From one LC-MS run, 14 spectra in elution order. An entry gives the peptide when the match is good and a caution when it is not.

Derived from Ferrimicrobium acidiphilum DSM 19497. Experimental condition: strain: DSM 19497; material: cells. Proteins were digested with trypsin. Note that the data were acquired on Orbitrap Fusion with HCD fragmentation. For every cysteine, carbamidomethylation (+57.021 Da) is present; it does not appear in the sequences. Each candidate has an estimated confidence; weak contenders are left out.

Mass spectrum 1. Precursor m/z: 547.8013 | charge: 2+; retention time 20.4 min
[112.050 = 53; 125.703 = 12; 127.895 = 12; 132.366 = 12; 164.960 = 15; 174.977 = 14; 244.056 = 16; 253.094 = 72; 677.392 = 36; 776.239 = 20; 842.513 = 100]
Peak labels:
m/z 842.513: y8
m/z 253.094: b2
First choice: HDPVVTATVR
Estimated confidence: 60%
Observed mass: 1093.588 Da

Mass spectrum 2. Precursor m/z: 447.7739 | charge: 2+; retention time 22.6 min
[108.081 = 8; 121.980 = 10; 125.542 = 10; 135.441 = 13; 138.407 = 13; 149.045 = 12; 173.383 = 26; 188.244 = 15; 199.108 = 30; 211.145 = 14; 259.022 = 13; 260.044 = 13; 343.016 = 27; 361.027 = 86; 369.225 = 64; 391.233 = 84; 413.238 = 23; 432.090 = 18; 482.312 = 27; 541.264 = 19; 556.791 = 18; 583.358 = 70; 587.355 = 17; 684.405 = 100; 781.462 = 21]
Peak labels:
m/z 369.225: y3
m/z 482.312: y4
m/z 583.358: y5
m/z 684.405: y6
m/z 781.462: y7
m/z 391.233: y7++
m/z 211.145: b2
m/z 413.238: b4
m/z 199.108: internal-PT
First choice: LPTTIPPR
Estimated confidence: 99%
Theoretical neutral mass: 893.5335 Da; Observed mass: 893.533 Da

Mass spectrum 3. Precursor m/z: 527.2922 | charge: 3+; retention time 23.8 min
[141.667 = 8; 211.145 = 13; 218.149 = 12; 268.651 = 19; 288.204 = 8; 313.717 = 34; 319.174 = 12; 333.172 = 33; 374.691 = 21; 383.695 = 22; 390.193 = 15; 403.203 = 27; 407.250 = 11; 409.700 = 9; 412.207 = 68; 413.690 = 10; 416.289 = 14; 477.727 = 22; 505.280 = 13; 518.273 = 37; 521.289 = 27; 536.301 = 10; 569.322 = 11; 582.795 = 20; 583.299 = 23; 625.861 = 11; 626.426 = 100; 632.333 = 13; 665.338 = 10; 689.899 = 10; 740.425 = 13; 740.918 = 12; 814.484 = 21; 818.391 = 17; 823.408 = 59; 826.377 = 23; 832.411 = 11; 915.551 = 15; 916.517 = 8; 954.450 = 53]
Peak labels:
m/z 218.149: y2
m/z 416.289: y4
m/z 626.426: y6
m/z 313.717: y6++
m/z 814.484: y8
m/z 407.250: b3
m/z 536.301: b4
m/z 268.651: b4++
m/z 665.338: b5
m/z 333.172: b5++
m/z 383.695: b6++
m/z 823.408: b7
m/z 412.207: b7++
m/z 954.450: b8
m/z 477.727: b8++
m/z 582.795: b10++
m/z 632.333: b11++
m/z 374.691: b6-H2O++
m/z 403.203: b7-H2O++
m/z 521.289: p-H2O+++
m/z 211.145: internal-PI
m/z 583.299: b10++ isotope
First choice: RLHEETGMPIVVAK
Estimated confidence: 99%
Theoretical neutral mass: 1578.8552 Da; Observed mass: 1578.855 Da

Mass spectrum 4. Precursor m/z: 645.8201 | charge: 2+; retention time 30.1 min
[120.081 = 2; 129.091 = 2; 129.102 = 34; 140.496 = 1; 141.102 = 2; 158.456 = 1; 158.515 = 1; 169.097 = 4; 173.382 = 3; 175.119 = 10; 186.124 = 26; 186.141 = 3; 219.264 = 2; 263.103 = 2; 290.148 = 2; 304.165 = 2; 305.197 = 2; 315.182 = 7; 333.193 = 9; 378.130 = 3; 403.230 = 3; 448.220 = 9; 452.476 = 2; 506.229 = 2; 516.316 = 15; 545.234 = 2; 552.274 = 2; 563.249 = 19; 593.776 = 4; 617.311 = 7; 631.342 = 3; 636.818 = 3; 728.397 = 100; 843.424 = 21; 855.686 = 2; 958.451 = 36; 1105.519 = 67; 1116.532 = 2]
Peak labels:
m/z 175.119: y1
m/z 290.148: y2
m/z 403.230: y3
m/z 516.316: y4
m/z 631.342: y5
m/z 728.397: y6
m/z 843.424: y7
m/z 958.451: y8
m/z 1105.519: y9
m/z 617.311: y10++
m/z 186.124: b2
m/z 333.193: b3
m/z 448.220: b4
m/z 563.249: b5
m/z 1116.532: b10
m/z 169.097: b2-NH3
m/z 315.182: b3-H2O
m/z 545.234: b5-H2O
m/z 305.197: a3
m/z 636.818: p-H2O++
m/z 263.103: internal-FD
m/z 378.130: internal-FDD
m/z 506.229: internal-KFDD
m/z 120.081: F immonium
First choice: GKFDDPDLLDR
Estimated confidence: 99%
Theoretical neutral mass: 1289.6252 Da; Observed mass: 1289.626 Da

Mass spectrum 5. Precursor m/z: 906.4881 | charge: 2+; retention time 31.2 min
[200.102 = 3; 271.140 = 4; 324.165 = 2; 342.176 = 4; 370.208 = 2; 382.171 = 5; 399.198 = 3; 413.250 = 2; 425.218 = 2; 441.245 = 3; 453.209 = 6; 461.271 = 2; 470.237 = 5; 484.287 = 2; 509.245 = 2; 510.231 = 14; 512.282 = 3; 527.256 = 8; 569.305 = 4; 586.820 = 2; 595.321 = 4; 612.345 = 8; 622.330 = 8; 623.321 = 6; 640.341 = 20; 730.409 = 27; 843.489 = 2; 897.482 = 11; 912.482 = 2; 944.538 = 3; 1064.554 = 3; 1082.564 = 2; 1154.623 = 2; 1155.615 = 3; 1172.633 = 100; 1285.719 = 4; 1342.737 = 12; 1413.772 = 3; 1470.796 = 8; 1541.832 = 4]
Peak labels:
m/z 461.271: y4
m/z 730.409: y7
m/z 843.489: y8
m/z 944.538: y9
m/z 1172.633: y11
m/z 586.820: y11++
m/z 1285.719: y12
m/z 1342.737: y13
m/z 1413.772: y14
m/z 1470.796: y15
m/z 1541.832: y16
m/z 200.102: b2
m/z 271.140: b3
m/z 342.176: b4
m/z 399.198: b5
m/z 470.237: b6
m/z 527.256: b7
m/z 640.341: b8
m/z 1082.564: b12
m/z 1154.623: y11-H2O
m/z 1155.615: y11-NH3
m/z 324.165: b4-H2O
m/z 382.171: b5-NH3
m/z 453.209: b6-NH3
m/z 509.245: b7-H2O
m/z 510.231: b7-NH3
m/z 622.330: b8-H2O
m/z 1064.554: b12-H2O
m/z 612.345: a8
m/z 897.482: p-H2O++
First choice: QAAAGAGIPMTIPATTVNK
Estimated confidence: 99%
Theoretical neutral mass: 1810.9611 Da; Observed mass: 1810.962 Da

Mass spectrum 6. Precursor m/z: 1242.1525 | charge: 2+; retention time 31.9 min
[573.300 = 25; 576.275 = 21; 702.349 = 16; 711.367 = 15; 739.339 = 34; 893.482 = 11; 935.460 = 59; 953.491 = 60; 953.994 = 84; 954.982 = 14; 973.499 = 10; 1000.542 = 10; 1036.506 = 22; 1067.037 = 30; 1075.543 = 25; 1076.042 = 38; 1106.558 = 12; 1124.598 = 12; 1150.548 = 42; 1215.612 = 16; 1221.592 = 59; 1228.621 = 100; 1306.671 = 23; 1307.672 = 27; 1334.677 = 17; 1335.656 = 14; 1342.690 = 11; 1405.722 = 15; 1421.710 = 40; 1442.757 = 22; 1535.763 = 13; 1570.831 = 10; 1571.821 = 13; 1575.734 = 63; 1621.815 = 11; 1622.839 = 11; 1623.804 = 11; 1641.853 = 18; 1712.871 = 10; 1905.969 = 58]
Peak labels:
m/z 573.300: y5
m/z 702.349: y6
m/z 973.499: y9
m/z 1228.621: y12
m/z 1442.757: y14
m/z 1570.831: y15
m/z 1641.853: y16
m/z 1712.871: y17
m/z 1124.598: b12-H2O
First choice: IITVADGTAAQTIPASGTIEPATER
Estimated confidence: 90%
Theoretical neutral mass: 2482.2915 Da; Observed mass: 2482.290 Da

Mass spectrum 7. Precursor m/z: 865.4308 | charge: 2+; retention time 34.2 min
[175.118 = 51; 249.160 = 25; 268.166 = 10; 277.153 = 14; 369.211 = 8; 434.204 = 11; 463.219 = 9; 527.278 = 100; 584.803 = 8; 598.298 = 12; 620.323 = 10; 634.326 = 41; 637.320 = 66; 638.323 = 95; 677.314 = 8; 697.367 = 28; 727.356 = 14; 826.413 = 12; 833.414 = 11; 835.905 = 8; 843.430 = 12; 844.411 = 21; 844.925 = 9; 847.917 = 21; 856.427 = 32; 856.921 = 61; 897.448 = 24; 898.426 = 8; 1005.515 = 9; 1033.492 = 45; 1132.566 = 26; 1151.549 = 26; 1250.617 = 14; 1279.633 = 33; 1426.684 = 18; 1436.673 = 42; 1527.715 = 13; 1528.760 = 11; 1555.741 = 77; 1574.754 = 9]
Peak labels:
m/z 175.118: y1
m/z 598.298: y4
m/z 697.367: y5
m/z 826.413: y6
m/z 897.448: y7
m/z 527.278: y8++
m/z 634.326: y10++
m/z 727.356: y12++
m/z 277.153: b2
m/z 463.219: b4
m/z 677.314: b6
m/z 833.414: b7
m/z 1033.492: b9
m/z 1132.566: b10
m/z 1279.633: b11
m/z 1555.741: b13
m/z 434.204: y3-NH3
m/z 1151.549: y9-NH3
m/z 1250.617: y10-NH3
m/z 1436.673: y12-NH3
m/z 249.160: a2
m/z 856.427: p-H2O++
m/z 856.921: p-NH3++
First choice: YLGEVDRAEVFFER
Estimated confidence: 99%
Theoretical neutral mass: 1728.8471 Da; Observed mass: 1728.847 Da

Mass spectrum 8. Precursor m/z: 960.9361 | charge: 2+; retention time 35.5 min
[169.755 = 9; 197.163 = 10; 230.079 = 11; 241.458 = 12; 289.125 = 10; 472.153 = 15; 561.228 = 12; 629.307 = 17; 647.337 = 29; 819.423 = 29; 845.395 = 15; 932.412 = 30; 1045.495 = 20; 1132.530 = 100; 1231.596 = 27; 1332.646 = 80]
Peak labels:
m/z 629.307: y5
m/z 932.412: y8
m/z 1045.495: y9
m/z 1132.530: y10
m/z 1231.596: y11
m/z 1332.646: y12
m/z 472.153: b4-H2O
m/z 230.079: internal-ND
First choice: EMNDVTVSLSTDSFGYR
Estimated confidence: 90%
Theoretical neutral mass: 1919.8571 Da; Observed mass: 1919.858 Da

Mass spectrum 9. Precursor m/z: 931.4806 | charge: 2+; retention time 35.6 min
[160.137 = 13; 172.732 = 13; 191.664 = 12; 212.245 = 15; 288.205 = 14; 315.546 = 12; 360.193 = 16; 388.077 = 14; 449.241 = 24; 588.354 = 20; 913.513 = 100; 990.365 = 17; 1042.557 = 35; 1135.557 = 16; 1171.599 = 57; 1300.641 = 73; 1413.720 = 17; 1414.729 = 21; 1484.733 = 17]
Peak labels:
m/z 288.205: y2
m/z 588.354: y6
m/z 913.513: y9
m/z 1042.557: y10
m/z 1171.599: y11
m/z 1300.641: y12
m/z 1413.720: y13
m/z 449.241: b4
m/z 360.193: b3-H2O
m/z 1414.729: y13 isotope
First choice: LTYAIEEEPLDTAGAIR
Estimated confidence: 99%
Theoretical neutral mass: 1860.9469 Da; Observed mass: 1860.947 Da

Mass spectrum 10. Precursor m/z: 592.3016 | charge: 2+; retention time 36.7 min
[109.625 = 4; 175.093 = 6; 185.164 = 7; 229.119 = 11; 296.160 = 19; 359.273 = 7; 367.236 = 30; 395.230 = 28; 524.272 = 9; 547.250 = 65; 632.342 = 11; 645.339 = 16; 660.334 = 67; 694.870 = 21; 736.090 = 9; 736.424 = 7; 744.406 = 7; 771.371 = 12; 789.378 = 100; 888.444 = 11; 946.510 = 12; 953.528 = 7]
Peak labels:
m/z 547.250: y5
m/z 660.334: y6
m/z 789.378: y7
m/z 888.444: y8
m/z 296.160: b3
m/z 395.230: b4
m/z 524.272: b5
m/z 771.371: y7-H2O
m/z 367.236: a4
m/z 229.119: internal-VE
First choice: (pyro)-QALVELGDEAR
Estimated confidence: 90%
Theoretical neutral mass: 1182.5881 Da; Observed mass: 1182.589 Da

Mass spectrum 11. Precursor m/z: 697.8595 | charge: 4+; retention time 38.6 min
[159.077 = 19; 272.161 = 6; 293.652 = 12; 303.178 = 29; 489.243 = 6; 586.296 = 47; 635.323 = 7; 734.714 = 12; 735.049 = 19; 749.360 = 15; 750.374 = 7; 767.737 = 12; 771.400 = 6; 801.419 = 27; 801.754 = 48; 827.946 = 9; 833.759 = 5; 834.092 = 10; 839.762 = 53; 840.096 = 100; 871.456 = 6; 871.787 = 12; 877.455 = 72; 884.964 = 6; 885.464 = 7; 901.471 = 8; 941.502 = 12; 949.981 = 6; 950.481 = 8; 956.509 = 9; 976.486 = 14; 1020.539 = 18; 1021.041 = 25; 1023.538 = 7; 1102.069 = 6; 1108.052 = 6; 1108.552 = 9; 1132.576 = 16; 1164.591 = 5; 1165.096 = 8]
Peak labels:
m/z 303.178: y2
m/z 489.243: y4
m/z 586.296: y5
m/z 293.652: y5++
m/z 749.360: y6
m/z 976.486: y8
m/z 1132.576: y10
m/z 635.323: y11++
m/z 949.981: y17++
m/z 734.714: y19+++
m/z 767.737: y20+++
m/z 801.419: y21+++
m/z 839.762: y22+++
m/z 877.455: y23+++
m/z 159.077: b2
m/z 272.161: b3
m/z 956.509: b18++
m/z 1020.539: b19++
m/z 1102.069: b20++
m/z 735.049: b20+++
m/z 801.754: y21+++ isotope
m/z 840.096: y22+++ isotope
m/z 950.481: y17++ isotope
m/z 1021.041: b19++ isotope
First choice: SALDTVFRPLANAYHGVVQYPADQR
Estimated confidence: 99%
Theoretical neutral mass: 2787.4093 Da; Observed mass: 2787.409 Da

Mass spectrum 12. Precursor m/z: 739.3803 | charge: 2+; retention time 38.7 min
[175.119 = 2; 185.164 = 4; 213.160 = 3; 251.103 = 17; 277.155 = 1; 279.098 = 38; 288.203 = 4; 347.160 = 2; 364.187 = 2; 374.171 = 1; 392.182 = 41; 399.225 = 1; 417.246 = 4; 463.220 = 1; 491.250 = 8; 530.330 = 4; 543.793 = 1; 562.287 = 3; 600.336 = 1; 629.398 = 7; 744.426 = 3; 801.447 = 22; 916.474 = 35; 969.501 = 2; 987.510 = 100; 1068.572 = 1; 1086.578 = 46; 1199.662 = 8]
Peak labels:
m/z 175.119: y1
m/z 288.203: y2
m/z 417.246: y3
m/z 530.330: y4
m/z 629.398: y5
m/z 744.426: y6
m/z 801.447: y7
m/z 916.474: y8
m/z 987.510: y9
m/z 1086.578: y10
m/z 543.793: y10++
m/z 1199.662: y11
m/z 600.336: y11++
m/z 279.098: b2
m/z 392.182: b3
m/z 491.250: b4
m/z 562.287: b5
m/z 969.501: y9-H2O
m/z 1068.572: y10-H2O
m/z 374.171: b3-H2O
m/z 251.103: a2
m/z 364.187: a3
m/z 185.164: internal-LV-CO
m/z 213.160: internal-LV
m/z 277.155: internal-YL
m/z 399.225: internal-LVAD
First choice: DYLVADGDVLEIR
Estimated confidence: 99%
Theoretical neutral mass: 1476.7460 Da; Observed mass: 1476.746 Da

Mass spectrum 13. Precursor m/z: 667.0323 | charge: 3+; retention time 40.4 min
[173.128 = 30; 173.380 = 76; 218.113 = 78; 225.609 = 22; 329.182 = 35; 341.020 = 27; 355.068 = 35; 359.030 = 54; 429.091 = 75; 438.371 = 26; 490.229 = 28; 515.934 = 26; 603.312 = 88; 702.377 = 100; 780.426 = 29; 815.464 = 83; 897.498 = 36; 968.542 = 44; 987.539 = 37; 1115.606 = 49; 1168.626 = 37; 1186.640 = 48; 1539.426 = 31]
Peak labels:
m/z 490.229: y4
m/z 603.312: y5
m/z 702.377: y6
m/z 815.464: y7
m/z 987.539: y9
m/z 1115.606: y11
m/z 1186.640: y12
m/z 329.182: b3
m/z 1168.626: y12-H2O
m/z 173.128: a2
First choice: SLQIGGSAVAGATAIVLDEAR
Estimated confidence: 90%
Theoretical neutral mass: 1998.0746 Da; Observed mass: 1998.075 Da

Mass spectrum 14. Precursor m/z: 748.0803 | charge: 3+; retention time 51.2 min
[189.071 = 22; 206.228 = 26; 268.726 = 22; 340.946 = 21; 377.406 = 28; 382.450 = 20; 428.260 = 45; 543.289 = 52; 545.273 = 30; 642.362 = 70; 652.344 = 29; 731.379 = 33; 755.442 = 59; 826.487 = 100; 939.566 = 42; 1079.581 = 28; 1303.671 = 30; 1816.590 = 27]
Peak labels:
m/z 428.260: y4
m/z 543.289: y5
m/z 642.362: y6
m/z 755.442: y7
m/z 826.487: y8
m/z 939.566: y9
m/z 1303.671: b12
First choice: LTPLQSSFAINMLAIVDGVPR
Estimated confidence: 90%
Theoretical neutral mass: 2241.2191 Da; Observed mass: 2241.219 Da